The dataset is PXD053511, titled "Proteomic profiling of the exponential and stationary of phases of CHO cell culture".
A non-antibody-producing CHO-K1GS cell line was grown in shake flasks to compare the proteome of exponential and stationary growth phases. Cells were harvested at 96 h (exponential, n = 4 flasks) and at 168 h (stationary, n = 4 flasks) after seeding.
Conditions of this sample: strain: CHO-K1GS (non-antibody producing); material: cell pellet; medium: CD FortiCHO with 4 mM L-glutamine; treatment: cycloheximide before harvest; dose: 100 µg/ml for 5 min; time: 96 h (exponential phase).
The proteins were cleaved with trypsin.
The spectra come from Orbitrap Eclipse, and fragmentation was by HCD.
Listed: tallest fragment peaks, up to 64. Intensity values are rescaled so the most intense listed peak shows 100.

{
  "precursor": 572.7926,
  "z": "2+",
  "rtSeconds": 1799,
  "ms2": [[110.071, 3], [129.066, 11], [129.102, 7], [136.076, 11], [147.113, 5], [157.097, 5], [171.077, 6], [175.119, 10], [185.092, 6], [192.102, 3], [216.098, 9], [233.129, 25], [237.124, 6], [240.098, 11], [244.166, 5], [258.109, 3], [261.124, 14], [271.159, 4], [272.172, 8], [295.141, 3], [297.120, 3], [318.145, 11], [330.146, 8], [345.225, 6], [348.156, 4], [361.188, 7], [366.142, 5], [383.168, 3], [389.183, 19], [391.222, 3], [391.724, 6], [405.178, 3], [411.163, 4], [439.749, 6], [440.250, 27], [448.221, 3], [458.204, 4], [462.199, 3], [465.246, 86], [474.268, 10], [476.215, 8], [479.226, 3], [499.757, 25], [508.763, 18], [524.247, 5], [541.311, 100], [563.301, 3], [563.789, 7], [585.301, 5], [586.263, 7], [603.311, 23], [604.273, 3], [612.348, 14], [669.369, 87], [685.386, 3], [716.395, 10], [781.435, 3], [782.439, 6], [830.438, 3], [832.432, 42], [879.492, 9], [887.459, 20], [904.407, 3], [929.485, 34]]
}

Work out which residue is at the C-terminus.
It is arginine (R).

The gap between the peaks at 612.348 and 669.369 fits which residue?
A gap of 57.021 fits glycine (G), residue mass 57.021.

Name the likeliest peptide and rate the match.
GASPYGAPATPR
Match probability: 0.99
Could also be: -

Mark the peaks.
129.066  b2
136.076  Imm-Y
157.097  int SP-CO
175.119  y1
185.092  int SP
216.098  b3
233.129  int PY-CO
261.124  int PY
272.172  y2
295.141  b4-H2O
318.145  int PYG
330.146  int SPY-H2O
348.156  int SPY
389.183  int PYGA
405.178  int SPYG
448.221  a5
458.204  b5-H2O
465.246  y9^2+
476.215  b5
499.757  y10-H2O^2+
508.763  y10^2+
541.311  y5
563.789  precursor-H2O^2+
586.263  b7-H2O
604.273  b7
612.348  y6
669.369  y7
832.432  y8
929.485  y9

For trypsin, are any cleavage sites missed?
None present.

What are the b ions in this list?
b2, b3, b5 and b7.